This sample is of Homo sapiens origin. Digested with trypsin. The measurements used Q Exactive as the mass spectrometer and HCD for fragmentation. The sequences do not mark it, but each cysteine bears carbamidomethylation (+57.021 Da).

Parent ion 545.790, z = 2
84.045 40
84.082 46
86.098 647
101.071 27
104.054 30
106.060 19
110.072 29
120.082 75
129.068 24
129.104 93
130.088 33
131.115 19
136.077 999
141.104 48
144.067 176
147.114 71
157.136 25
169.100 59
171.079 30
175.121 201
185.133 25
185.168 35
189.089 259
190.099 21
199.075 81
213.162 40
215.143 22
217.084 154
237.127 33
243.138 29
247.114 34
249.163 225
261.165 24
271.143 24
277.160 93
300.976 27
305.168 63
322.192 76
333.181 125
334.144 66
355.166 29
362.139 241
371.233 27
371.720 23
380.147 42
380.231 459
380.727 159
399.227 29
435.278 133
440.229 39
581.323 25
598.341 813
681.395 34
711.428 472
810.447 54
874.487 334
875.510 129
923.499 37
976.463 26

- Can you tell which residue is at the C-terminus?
  Arginine (R)

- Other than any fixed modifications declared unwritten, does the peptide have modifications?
  No modification to report.

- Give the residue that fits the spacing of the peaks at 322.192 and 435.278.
  The peaks are 113.086 apart, matching leucine or isoleucine (L/I) with residue mass 113.084.

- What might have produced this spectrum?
  DTYIYIFR - near certain

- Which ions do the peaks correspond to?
  86.098 (imm. L/I); 120.082 (imm. F); 136.077 (imm. Y); 175.121 (y1+); 189.089 (a2+); 199.075 (b2-H2O+); 217.084 (b2+); 249.163 (internal-YI-CO); 261.165 (internal-IF); 277.160 (internal-YI); 305.168 (y2-NH3+); 322.192 (y2+); 362.139 (b3-H2O+); 380.147 (b3+); 435.278 (y3+); 598.341 (y4+); 711.428 (y5+); 874.487 (y6+)